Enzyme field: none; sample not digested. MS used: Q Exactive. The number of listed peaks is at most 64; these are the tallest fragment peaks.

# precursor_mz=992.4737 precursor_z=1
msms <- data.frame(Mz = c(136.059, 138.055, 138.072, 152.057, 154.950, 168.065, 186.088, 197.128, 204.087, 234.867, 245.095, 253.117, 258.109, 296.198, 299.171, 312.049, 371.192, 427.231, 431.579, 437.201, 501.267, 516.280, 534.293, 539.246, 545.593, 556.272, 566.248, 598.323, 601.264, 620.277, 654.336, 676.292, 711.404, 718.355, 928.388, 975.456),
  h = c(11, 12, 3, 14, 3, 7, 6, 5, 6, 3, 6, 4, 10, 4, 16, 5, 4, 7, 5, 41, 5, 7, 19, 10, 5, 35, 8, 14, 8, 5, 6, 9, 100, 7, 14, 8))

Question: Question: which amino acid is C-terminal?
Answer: F, phenylalanine.

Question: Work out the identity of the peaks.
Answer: [(253.117, "y2 +SF"), (437.201, "y4 +PS"), (566.248, "y5 +E"), (186.088, "b2 +NA"), (299.171, "b3 +L"), (427.231, "b4 +Q"), (556.272, "b5 +E"), (676.292, "y6-18"), (539.246, "b5-17"), (975.456, "precursor-17"), (371.192, "int LQE")]

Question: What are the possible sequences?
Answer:
  NALQEPSSF: 0.99

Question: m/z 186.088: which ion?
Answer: Peak m/z 186.088 -> b2: the first 2 residues (NA), charge 1+.

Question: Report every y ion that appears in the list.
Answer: y2, y4 and y5.

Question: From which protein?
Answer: 3'-5' RNA helicase YTHDC2 (YTHDC2, Q9H6S0), residues 1072 to 1080.

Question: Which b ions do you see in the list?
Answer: b2, b3, b4 and b5.